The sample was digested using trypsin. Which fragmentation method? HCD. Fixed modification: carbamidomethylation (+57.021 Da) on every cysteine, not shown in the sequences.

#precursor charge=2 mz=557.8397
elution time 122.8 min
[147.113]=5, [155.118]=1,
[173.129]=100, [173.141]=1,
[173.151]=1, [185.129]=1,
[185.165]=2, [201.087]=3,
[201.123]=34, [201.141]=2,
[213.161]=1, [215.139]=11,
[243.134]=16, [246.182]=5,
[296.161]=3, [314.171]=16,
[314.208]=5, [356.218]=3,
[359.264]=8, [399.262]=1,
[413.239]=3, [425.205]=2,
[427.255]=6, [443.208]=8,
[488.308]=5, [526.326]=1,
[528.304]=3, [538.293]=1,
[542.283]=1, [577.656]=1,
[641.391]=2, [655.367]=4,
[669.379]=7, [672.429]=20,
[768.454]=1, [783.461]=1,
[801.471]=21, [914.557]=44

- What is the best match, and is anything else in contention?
  TVLEIAELVK 0.99

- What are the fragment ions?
  y1 at 147.113; y2 at 246.182; y3 at 359.264; y4 at 488.308; y6 at 672.429; y7 at 801.471; y8 at 914.557; b2 at 201.123; b3 at 314.208; y7-H2O at 783.461; a2 at 173.129; int. IA at 185.129; int. VL-CO at 185.165; int. AE at 201.087; int. VL at 213.161; int. LE-CO at 215.139; int. LE at 243.134; int. EIA-H2O at 296.161; int. EIA at 314.171; int. LEI at 356.218; int. AELV at 413.239; int. LEIA at 427.255